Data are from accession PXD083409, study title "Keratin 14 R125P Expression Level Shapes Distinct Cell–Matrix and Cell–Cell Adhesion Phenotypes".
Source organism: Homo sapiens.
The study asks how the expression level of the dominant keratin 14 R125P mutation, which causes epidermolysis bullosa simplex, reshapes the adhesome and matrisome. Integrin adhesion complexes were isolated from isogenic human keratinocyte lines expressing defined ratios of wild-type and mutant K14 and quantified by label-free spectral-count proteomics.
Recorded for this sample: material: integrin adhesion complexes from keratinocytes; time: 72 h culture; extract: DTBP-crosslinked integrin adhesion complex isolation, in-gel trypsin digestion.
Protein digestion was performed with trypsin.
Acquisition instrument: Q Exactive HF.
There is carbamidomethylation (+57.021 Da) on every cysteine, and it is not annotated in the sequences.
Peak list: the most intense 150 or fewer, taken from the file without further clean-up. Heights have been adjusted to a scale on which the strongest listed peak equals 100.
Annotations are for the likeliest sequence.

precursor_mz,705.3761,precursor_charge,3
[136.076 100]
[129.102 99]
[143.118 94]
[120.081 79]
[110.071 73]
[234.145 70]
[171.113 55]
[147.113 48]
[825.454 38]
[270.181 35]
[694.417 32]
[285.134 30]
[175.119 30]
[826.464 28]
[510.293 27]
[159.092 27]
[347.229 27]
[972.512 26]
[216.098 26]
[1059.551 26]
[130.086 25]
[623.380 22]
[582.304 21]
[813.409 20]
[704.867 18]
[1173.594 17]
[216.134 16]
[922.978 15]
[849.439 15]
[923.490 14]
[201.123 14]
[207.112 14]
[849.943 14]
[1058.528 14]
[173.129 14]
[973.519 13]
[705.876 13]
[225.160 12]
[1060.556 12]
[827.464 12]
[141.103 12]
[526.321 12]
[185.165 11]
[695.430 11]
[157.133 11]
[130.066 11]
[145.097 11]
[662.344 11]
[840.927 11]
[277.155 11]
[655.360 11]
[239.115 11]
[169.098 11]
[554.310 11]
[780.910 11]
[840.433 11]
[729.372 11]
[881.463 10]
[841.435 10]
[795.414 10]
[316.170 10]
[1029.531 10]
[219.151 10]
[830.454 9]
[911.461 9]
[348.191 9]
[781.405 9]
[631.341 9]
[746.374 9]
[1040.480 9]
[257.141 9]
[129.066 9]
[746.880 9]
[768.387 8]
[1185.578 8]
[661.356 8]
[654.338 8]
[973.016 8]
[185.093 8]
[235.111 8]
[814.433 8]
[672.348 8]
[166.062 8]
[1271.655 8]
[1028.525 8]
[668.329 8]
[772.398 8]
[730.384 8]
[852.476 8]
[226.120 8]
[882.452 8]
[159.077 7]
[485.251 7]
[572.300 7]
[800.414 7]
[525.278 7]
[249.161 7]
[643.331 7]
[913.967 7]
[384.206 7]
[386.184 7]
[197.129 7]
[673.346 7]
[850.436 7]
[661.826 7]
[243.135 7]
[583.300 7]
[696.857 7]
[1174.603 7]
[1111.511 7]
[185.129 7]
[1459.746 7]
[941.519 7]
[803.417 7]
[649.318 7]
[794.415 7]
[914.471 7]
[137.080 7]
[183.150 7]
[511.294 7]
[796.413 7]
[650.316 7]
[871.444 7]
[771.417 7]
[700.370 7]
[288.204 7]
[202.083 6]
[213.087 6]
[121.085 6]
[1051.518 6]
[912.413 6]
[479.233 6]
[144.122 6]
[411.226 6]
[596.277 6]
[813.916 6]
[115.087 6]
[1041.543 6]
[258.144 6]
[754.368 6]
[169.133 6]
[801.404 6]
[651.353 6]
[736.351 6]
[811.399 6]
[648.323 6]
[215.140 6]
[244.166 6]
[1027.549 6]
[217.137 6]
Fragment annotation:
110.071 → immonium H
120.081 → immonium F
121.085 → immonium F isotope
129.102 → y_1-H2O
130.086 → y_1-NH3
136.076 → immonium Y
137.080 → immonium Y isotope
143.118 → a_2
144.122 → a_2 isotope
147.113 → y_1
157.133 → internal AL-CO
159.077 → internal TG
171.113 → b_2
173.129 → internal LS-CO
185.129 → internal AL
201.123 → internal LS
202.083 → internal NS
216.134 → y_2-H2O
217.137 → y_2-H2O isotope
234.145 → y_2
239.115 → internal HT
249.161 → internal LY-CO
257.141 → internal FH-CO
270.181 → b_3
277.155 → internal LY
285.134 → internal FH
316.170 → internal MAL
347.229 → y_3
348.191 → internal ALY
384.206 → internal VFH
386.184 → internal FHT
479.233 → internal MALY
485.251 → internal VFHT
510.293 → y_4
511.294 → y_4 isotope
554.310 → b_5
623.380 → y_5
651.353 → y_11++
655.360 → b_6
694.417 → y_6
730.384 → y_13++
746.374 → b_14++
746.880 → b_14++ isotope
772.398 → y_14-NH3++
780.910 → y_14++
781.405 → y_14++ isotope
795.414 → b_8-H2O
796.413 → b_8-H2O isotope
825.454 → y_7
826.464 → y_7 isotope
827.464 → y_7 2nd isotope
840.433 → y_15-H2O++
840.927 → y_15-H2O++ isotope
841.435 → y_15-H2O++ 2nd isotope
849.439 → y_15++
849.943 → y_15++ isotope
913.967 → y_16-H2O++
914.471 → y_16-H2O++ isotope
922.978 → y_16++
941.519 → b_9
972.512 → y_8
973.519 → y_8 isotope
1041.543 → y_9-H2O
1059.551 → y_9
1060.556 → y_9 isotope
1173.594 → y_10
1174.603 → y_10 isotope
1271.655 → b_12-H2O
1459.746 → y_13
Assignment: GLVFHTGTKNSFMALYLSK
Reliability: confident, 99%
Modified residues: none
Mass error: +1.6 ppm
Matched intensity: 65%
Bond coverage: 16 of 18
Neutral mass: 2113.106 Da
Order not shown by the fragments: G1-L2, G7-T8